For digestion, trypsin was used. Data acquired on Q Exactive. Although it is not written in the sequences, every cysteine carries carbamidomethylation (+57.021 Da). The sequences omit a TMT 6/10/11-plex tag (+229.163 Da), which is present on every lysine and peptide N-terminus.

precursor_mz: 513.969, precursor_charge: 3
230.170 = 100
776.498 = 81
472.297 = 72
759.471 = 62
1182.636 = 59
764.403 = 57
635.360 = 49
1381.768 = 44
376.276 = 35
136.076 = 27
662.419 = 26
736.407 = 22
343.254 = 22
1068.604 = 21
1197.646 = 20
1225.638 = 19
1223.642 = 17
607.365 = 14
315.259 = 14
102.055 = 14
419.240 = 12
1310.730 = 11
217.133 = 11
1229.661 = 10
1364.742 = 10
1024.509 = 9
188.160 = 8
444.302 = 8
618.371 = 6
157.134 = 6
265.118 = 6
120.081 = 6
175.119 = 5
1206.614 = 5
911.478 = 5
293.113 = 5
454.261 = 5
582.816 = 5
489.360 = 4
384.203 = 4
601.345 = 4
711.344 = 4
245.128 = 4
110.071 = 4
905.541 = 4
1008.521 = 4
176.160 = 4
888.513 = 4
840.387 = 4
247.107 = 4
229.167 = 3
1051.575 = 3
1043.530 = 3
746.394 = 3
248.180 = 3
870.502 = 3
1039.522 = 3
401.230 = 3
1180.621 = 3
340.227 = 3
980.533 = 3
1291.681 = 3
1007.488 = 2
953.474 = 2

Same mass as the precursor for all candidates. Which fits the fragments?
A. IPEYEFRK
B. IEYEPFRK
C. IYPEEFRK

Option B, IEYEPFRK. Matched b and y fragment ions: 6 for A, 12 for B and 6 for C.

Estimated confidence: 99%
Fragment matches: immonium E (102.055); immonium F (120.081); immonium Y (136.076); PF-CO internal (217.133); cleaved tag (230.170); PF internal (245.128); EY-CO internal (265.118); EY internal (293.113); a(1) (315.259); y(3)++ (340.227); b(1) (343.254); y(1) (376.276); PFR internal (401.230); a(2) (444.302); b(2) (472.297); b(7)++ (582.816); a(3) (607.365); b(3) (635.360); y(3)-NH3 (662.419); a(4) (736.407); b(4)-H2O (746.394); y(4)-NH3 (759.471); b(4) (764.403); y(4) (776.498); y(5)-NH3 (888.513); y(5) (905.541); a(6) (980.533); b(6) (1008.521); y(6)-NH3 (1051.575); y(6) (1068.604); y(7)-NH3 (1180.621); y(7) (1197.646)